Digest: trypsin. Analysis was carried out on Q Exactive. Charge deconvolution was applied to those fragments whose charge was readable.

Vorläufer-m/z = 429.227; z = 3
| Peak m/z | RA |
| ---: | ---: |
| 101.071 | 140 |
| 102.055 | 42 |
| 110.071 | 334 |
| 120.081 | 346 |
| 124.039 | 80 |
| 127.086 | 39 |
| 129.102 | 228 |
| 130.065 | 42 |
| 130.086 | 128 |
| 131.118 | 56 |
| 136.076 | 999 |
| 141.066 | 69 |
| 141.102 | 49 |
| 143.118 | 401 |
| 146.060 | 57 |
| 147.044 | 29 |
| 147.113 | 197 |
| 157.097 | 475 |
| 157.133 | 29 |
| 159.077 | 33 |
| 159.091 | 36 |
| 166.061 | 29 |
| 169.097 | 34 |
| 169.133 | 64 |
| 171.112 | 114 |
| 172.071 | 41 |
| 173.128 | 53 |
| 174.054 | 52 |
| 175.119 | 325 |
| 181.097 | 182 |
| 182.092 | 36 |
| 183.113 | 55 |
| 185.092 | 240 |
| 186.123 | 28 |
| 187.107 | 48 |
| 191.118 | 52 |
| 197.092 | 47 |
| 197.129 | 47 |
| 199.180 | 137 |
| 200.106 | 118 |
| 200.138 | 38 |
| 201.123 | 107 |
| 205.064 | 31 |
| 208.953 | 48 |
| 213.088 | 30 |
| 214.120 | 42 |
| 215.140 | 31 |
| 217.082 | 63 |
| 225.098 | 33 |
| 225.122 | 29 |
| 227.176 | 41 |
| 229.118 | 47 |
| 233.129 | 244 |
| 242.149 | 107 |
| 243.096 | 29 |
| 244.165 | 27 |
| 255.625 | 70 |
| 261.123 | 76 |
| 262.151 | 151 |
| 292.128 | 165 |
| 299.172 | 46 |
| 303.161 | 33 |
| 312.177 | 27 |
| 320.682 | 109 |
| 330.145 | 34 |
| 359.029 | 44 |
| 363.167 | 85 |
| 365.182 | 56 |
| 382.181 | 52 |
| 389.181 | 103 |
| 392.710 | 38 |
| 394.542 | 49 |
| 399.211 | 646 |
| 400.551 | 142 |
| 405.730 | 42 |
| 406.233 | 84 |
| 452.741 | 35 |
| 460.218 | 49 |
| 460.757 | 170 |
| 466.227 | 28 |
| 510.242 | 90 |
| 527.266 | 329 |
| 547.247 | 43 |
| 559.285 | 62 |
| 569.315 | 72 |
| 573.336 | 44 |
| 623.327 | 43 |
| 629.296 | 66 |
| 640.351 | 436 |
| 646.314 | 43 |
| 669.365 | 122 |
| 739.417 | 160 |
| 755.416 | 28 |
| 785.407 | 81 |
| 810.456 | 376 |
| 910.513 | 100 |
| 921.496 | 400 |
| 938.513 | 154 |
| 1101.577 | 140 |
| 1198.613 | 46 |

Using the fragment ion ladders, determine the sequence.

From precursor m/z 429.227 and charge 3+, the neutral mass comes to 1284.659 Da.

y ladder from the C-terminus, baseline water + proton = 19.018:
y1 175.119: +156.101 = R
y2 262.151: +87.032 = S
y3 399.211: +137.060 = H
y4 527.266: +128.055 = Q
y5 640.351: +113.085 = L/I
y6 739.417: +99.066 = V
y7 810.456: +71.039 = A
y8 938.513: +128.057 = Q
y9 1101.577: +163.064 = Y
y10 1198.613: +97.036 = P
From the final y ion to the whole peptide (MH+): 87.05 = S

b ions read from the N-terminal end; the starting point is a proton (1.007):
b2 185.092: +184.085 = a gap that may be P + S (this step gives no order)
b? 547.247: +362.155 = residues not identified by this step
b? 646.314: +99.067 = V

The peptide matched here is SPYQAVLQHSR; its mass is calculated as 1284.657 Da. These steps cannot tell L from I.

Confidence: 99%
Peak identities: Q immonium = 101.071; H immonium = 110.071; Y immonium = 136.076; AV-CO internal = 143.118; a2 = 157.097; AV internal = 171.112; y1 = 175.119; b2 = 185.092; y3++ = 200.106; HS internal = 225.098; PY-CO internal = 233.129; LQ internal = 242.149; y4-NH3++ = 255.625; PY internal = 261.123; y2 = 262.151; YQ internal = 292.128; QAV internal = 299.172; y5++ = 320.682; b3-H2O = 330.145; YQA internal = 363.167; y3-NH3 = 382.181; PYQ internal = 389.181; y3 = 399.211; y7++ = 405.730; PYQA internal = 460.218; y8-H2O++ = 460.757; y4-NH3 = 510.242; y4 = 527.266; b5 = 547.247; PYQAV internal = 559.285; y5-NH3 = 623.327; b6-NH3 = 629.296; y5 = 640.351; b6 = 646.314; y6 = 739.417; y7 = 810.456; y8-NH3 = 921.496; y8 = 938.513; y9 = 1101.577; y10 = 1198.613